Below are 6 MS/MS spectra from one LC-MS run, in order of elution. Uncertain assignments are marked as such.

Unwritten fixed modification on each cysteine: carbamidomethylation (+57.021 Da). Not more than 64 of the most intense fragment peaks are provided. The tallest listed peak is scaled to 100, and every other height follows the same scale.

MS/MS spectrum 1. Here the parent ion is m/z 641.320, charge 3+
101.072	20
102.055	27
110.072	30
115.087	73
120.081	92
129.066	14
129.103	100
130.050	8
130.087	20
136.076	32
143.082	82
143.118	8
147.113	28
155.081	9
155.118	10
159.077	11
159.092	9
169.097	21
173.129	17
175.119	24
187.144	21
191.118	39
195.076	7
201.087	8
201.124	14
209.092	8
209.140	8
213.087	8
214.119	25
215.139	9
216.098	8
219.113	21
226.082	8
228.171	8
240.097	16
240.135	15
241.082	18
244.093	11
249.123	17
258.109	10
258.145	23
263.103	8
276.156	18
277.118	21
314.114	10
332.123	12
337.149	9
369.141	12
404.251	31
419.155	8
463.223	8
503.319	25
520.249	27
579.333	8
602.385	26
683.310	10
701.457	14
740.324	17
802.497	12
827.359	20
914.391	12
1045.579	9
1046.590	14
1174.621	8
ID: AAAFEEQ[Deamidated]ENETVVVKEK - 50% / AAAFEEQENETVVVKEK isolated at M+1 - 40% / AAAFEEQEN[Deamidated]ETVVVKEK - 10%
Annotation under the best match: 147.113: y1 +K, 276.156: y2 +E, 404.251: y3 +K, 503.319: y4 +V, 602.385: y5 +V, 701.457: y6 +V, 802.497: y7 +T, 1045.579: y9 +NE, 143.082: b2 +AA, 214.119: b3 +A, 129.103: y1-H2O, 130.087: y1-NH3, 258.145: y2-H2O, 115.087: a2, 102.055: immonium E, 120.081: immonium F

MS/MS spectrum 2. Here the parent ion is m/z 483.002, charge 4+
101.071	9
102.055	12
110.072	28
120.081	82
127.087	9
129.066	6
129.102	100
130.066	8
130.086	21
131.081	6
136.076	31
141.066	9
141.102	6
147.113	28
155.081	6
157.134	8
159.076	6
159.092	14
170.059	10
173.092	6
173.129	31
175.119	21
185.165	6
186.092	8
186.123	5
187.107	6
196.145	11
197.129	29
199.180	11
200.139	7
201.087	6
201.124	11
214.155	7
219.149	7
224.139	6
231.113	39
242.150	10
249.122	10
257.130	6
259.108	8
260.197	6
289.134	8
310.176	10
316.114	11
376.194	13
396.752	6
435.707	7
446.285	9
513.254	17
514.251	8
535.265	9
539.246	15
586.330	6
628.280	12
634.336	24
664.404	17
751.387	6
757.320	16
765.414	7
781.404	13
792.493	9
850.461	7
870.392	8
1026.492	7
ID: EFGTNIKLGVIEDHSNR - 99%
Molecular formula: C83H133N25O28 | Calculated mass: 1927.9752 Da
Annotation: 175.119: y1 +R, 376.194: y3 +SN, 513.254: y4 +H, 257.130: y4²⁺, 628.280: y5 +D, 757.320: y6 +E, 870.392: y7 +I, 435.707: y7²⁺, 1026.492: y9 +GV, 634.336: y11²⁺ +KL, 259.108: b2-H2O, 102.055: a1, 249.122: a2, 110.072: immonium H, 120.081: immonium F

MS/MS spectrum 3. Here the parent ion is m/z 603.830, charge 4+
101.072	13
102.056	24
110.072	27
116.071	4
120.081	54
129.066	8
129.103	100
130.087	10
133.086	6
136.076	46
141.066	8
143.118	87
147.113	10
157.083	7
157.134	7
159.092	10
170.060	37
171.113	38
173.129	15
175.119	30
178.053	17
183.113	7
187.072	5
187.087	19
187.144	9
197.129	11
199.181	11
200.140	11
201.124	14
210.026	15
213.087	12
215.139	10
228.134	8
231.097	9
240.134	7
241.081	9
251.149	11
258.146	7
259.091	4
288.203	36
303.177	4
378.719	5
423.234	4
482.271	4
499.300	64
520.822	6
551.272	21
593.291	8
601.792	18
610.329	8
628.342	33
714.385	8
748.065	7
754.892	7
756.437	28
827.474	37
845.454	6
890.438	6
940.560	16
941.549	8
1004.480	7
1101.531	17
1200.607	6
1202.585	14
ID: AVTPNQVRDLYDVLAKEPVQR isolated at M+1 - 40% / AVTPN[Deamidated]QVRDLYDVLAKEPVQR - 30% / AVTPNQ[Deamidated]VRDLYDVLAKEPVQR - 15%
Annotation under the best match: 175.119: y1 +R, 303.177: y2 +Q, 499.300: y4 +PV, 628.342: y5 +E, 756.437: y6 +K, 378.719: y6²⁺, 827.474: y7 +A, 940.560: y8 +L, 171.113: b2 +AV, 482.271: y4-NH3, 610.329: y5-H2O, 143.118: a2, 101.072: immonium Q, 102.056: immonium E, 136.076: immonium Y

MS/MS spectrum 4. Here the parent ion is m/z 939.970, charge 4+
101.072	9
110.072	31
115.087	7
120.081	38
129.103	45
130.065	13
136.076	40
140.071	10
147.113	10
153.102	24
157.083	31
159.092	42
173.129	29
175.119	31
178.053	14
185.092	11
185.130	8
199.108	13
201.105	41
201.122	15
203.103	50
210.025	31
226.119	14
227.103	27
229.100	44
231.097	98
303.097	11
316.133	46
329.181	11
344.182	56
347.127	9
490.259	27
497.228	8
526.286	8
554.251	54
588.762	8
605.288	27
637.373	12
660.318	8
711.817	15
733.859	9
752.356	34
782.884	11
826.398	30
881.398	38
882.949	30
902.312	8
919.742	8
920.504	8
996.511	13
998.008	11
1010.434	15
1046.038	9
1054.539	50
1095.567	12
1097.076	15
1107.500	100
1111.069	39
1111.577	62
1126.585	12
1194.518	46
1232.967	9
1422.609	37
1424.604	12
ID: TELISVSEVHPSRLQTTDNLLPMSPEEFDEVSR isolated at M+1 - 90%
Molecular formula: C161H259N43O58S | Calculated mass: 3754.8360 Da
Annotation: 175.119: y1 +R, 490.259: y4 +EVS, 605.288: y5 +D, 752.356: y6 +F, 881.398: y7 +E, 1010.434: y8 +E, 1107.500: y9 +P, 554.251: y9²⁺, 1194.518: y10 +S, 1422.609: y12 +PM, 711.817: y12²⁺, 826.398: y21³⁺, 231.097: b2 +TE, 344.182: b3 +L, 1095.567: b10, 1054.539: b19²⁺, 1111.069: b20²⁺ +L, 588.762: y10-H2O²⁺, 526.286: b5-H2O, 1046.038: b19-NH3²⁺, 203.103: a2, 173.129: internal IS-CO, 185.092: internal PS, 199.108: internal PE-CO, 201.105: internal PM-CO, 201.122: internal IS, 227.103: internal PE, 229.100: internal PM, 316.133: internal PMS, 101.072: immonium Q, 110.072: immonium H, 120.081: immonium F, 1111.577: b20²⁺ isotope

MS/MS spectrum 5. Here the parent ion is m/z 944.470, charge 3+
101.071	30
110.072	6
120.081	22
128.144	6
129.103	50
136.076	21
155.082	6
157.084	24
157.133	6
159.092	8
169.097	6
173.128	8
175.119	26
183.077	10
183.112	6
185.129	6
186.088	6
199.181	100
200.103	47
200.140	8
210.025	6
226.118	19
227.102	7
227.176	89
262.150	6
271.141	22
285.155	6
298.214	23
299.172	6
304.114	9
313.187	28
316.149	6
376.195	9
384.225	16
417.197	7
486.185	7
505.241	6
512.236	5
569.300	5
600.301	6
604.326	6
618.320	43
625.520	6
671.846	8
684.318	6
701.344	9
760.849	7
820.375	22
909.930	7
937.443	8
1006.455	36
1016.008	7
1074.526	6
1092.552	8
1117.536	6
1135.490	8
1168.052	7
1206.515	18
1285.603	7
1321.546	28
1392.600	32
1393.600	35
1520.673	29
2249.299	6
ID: ILAQ[Deamidated]ATSDLVNAIKADAEGESDLENSR - 45% / ILAQATSDLVN[Deamidated]AIKADAEGESDLENSR - 40% / ILAQATSDLVNAIKADAEGESDLENSR isolated at M+1 - 10%
Annotation under the best match: 175.119: y1 +R, 262.150: y2 +S, 376.195: y3 +N, 505.241: y4 +E, 618.320: y5 +L, 820.375: y7 +SD, 1006.455: y9 +GE, 1135.490: y10 +E, 1206.515: y11 +A, 1321.546: y12 +D, 1392.600: y13 +A, 1520.673: y14 +K, 760.849: y14²⁺, 909.930: y17²⁺ +NAI, 1016.008: y19²⁺ +LV, 227.176: b2 +IL, 298.214: b3 +A, 1285.603: b25²⁺, 600.301: y5-H2O, 199.181: a2, 157.133: internal LA-CO, 185.129: internal LA, 186.088: internal NA, 200.140: internal KA, 285.155: internal VNA, 299.172: internal NAI, 304.114: internal TSD, 316.149: internal SDL, 417.197: internal TSDL, 1393.600: y13 isotope

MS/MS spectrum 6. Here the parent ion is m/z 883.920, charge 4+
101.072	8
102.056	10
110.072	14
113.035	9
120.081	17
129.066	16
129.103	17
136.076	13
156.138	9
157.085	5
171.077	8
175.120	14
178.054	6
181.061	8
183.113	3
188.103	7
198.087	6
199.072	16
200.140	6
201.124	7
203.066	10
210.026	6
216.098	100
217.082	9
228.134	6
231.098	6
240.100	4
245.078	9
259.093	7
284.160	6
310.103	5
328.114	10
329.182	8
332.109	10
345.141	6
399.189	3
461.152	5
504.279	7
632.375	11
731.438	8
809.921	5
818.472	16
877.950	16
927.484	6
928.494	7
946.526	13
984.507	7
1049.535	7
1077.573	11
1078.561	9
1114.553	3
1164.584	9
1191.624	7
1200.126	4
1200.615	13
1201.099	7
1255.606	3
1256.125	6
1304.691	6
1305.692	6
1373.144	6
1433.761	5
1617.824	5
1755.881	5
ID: TNISDEESEQATEMLVHNAQNLMQSVKETVR isolated at M+1 - 40% / TNISDEESEQ[Deamidated]ATEMLVHNAQNLMQSVKETVR - 35% / TNISDEESEQATEMLVHNAQN[Deamidated]LMQSVKETVR - 5%
Annotation under the best match: 175.120: y1 +R, 504.279: y4 +ETV, 632.375: y5 +K, 731.438: y6 +V, 818.472: y7 +S, 946.526: y8 +Q, 1077.573: y9 +M, 1304.691: y11 +NL, 1617.824: y14 +NAQ, 877.950: y15²⁺ +H, 927.484: y16²⁺ +V, 1049.535: y18²⁺ +ML, 1164.584: y20²⁺ +TE, 1200.126: y21²⁺ +A, 216.098: b2 +TN, 329.182: b3 +I, 1255.606: y22-NH3²⁺, 198.087: b2-H2O, 199.072: b2-NH3, 399.189: b4-NH3, 188.103: a2, 183.113: internal IS-H2O, 200.140: internal NI-CO, 201.124: internal IS, 203.066: internal SD, 217.082: internal ES, 228.134: internal NI, 231.098: internal TE, 245.078: internal DE, 259.093: internal EE, 332.109: internal SDE, 345.141: internal SEQ, 461.152: internal SDEE, 101.072: immonium Q, 102.056: immonium E, 110.072: immonium H, 1305.692: y11 isotope

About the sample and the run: Sampled organism(s): Homo sapiens. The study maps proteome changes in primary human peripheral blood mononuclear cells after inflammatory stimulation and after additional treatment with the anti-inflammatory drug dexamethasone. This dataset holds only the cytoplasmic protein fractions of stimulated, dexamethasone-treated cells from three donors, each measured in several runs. Recorded for this sample: material: peripheral blood mononuclear cells; treatment: inflammatory stimulation plus dexamethasone; extract: cytoplasmic proteins. The protein sample was treated with trypsin for digestion. The fragments were produced by HCD.